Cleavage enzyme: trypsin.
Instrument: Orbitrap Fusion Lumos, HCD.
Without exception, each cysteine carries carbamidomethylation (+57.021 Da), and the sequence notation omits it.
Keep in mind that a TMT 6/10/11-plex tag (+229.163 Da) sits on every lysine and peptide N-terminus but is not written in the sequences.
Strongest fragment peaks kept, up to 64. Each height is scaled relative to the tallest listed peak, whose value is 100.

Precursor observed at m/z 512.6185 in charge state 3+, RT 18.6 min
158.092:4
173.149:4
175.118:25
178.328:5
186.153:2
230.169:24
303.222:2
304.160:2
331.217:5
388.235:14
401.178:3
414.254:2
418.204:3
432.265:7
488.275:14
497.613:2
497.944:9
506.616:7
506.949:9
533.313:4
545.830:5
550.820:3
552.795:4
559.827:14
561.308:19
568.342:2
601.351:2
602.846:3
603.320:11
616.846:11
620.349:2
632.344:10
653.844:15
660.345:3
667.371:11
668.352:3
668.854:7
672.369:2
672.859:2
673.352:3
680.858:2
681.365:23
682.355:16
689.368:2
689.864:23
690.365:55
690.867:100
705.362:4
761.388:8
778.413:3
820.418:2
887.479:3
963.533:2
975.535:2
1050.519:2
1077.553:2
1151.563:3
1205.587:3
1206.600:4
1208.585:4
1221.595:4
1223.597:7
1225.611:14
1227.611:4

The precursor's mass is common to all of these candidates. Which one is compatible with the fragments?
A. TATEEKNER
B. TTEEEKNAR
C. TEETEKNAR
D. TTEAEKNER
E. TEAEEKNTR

TTEAEKNER, labeled D.

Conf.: 99%
Assigned peaks:
175.12,y1
230.17,tag ion
681.37,b8^2+
561.31,b3
488.28,y6^2+
388.24,y4^2+
559.83,b6^2+
603.32,y8^2+
616.85,b7^2+
632.34,b4
506.95,prec-17^3+
761.39,b5
506.62,prec-18^3+
432.27,b2
331.22,b1
552.80,y7^2+
533.31,a3
158.09,y1-17
418.20,y3
401.18,y3-17
550.82,b6-18^2+
887.48,y5-17
672.86,b8-17^2+
303.22,a1
304.16,y2
414.25,b2-18
975.54,y6
601.35,internal EKN
672.37,b8-18^2+